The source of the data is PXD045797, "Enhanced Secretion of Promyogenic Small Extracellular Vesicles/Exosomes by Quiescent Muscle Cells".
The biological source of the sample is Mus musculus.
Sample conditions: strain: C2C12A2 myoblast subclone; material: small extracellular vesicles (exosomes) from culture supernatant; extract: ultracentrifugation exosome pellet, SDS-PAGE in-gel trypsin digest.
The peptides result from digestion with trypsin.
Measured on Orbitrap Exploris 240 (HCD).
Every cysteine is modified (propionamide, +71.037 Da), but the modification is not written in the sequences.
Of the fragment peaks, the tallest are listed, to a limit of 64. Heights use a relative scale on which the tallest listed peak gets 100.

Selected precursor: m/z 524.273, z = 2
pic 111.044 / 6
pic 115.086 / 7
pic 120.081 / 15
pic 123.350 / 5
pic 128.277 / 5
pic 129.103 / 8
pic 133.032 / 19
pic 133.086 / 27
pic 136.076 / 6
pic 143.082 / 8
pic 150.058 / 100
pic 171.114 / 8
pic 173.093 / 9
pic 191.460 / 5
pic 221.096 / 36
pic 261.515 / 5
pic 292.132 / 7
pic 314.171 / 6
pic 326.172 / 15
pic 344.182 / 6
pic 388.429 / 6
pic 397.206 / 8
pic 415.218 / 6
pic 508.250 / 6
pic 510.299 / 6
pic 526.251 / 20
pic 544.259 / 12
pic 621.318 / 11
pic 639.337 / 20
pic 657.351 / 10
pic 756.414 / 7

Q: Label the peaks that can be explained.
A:
- y1 +M, 150.06
- y2 +A, 221.10
- y3 +A, 292.13
- b3 +EAI, 314.17
- b5 +ET, 544.26
- b6 +I, 657.35
- b7 +V, 756.41
- b5-H2O, 526.25
- b6-H2O, 639.34
- a2, 173.09
- int. AA-CO, 115.09
- int. AA, 143.08
- int. VA, 171.11
- int. IET-H2O, 326.17
- int. IET, 344.18
- int. AIET, 415.22

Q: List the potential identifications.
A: EAIETIVAAM (prob. 0.98)

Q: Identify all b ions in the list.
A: b3, b5, b6 and b7.

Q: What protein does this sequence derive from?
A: Guanine nucleotide-binding protein G(s) subunit alpha isoforms XLas (Gnas, Q6R0H7), residues 840 to 849.